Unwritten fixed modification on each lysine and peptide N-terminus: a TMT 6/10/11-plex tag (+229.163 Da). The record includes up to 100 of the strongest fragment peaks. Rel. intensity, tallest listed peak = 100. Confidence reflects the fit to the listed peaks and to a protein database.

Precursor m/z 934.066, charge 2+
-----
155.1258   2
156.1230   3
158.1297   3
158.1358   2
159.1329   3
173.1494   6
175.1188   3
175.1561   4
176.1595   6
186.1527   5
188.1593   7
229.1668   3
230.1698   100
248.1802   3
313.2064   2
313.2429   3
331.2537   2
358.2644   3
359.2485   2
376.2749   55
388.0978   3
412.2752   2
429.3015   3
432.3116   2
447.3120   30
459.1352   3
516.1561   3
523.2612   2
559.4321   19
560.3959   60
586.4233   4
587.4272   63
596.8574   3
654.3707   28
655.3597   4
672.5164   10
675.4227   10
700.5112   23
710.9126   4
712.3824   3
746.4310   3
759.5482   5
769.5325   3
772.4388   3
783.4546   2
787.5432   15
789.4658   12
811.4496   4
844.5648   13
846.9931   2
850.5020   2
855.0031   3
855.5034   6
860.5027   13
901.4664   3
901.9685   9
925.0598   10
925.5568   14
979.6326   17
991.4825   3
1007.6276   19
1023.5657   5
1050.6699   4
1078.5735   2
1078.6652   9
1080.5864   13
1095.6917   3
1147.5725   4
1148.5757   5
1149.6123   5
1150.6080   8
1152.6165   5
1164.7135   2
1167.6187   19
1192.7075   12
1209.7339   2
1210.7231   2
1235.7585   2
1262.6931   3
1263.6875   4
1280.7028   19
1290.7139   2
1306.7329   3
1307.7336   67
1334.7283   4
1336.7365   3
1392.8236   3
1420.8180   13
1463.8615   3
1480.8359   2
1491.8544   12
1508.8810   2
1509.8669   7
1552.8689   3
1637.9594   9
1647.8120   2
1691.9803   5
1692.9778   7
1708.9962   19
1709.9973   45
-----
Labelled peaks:
376.2749: y1
447.3120: y2
560.3959: y3
675.4227: y4
789.4658: y5
860.5027: y6
1023.5657: y7
1080.5864: y8
1167.6187: y9
1280.7028: y10
587.4272: b1
700.5112: b2
787.5432: b3
844.5648: b4
1007.6276: b5
1078.6652: b6
1192.7075: b7
596.8574: b7++
1307.7336: b8
654.3707: b8++
1420.8180: b9
710.9126: b9++
1491.8544: b10
746.4310: b10++
358.2644: y1-H2O
359.2485: y1-NH3
429.3015: y2-H2O
772.4388: y5-NH3
1149.6123: y9-H2O
1262.6931: y10-H2O
1263.6875: y10-NH3
769.5325: b3-H2O
1290.7139: b8-NH3
559.4321: a1
672.5164: a2
759.5482: a3
979.6326: a5
1050.6699: a6
1164.7135: a7
1392.8236: a9
1463.8615: a10
925.0598: p-H2O++
925.5568: p-NH3++
230.1698: whole tag
ID: KLSGYANDLAK - near certain, 99%
Modified residues: only the fixed ones; Molecular formula: C76[13C]12H146N17[15N]3O23; Calculated monoisotopic mass: 1866.1183 Da; Bond coverage: 10 of 10; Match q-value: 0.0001; Organism: Drosophila melanogaster; Order not fixed by the main ion series: none

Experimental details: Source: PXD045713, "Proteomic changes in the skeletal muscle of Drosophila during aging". The sample derives from Drosophila melanogaster. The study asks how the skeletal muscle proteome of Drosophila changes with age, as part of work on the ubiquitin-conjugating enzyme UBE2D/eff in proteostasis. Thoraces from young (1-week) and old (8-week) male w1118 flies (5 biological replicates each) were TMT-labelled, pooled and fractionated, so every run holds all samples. Recorded for this sample: run type: fraction series; strain: w1118; material: thorax (skeletal muscle), male; mixed conditions: age 1 week and 8 weeks; fraction: 6. Protease used: trypsin. Precursors were fragmented using HCD; instrument: Orbitrap Fusion.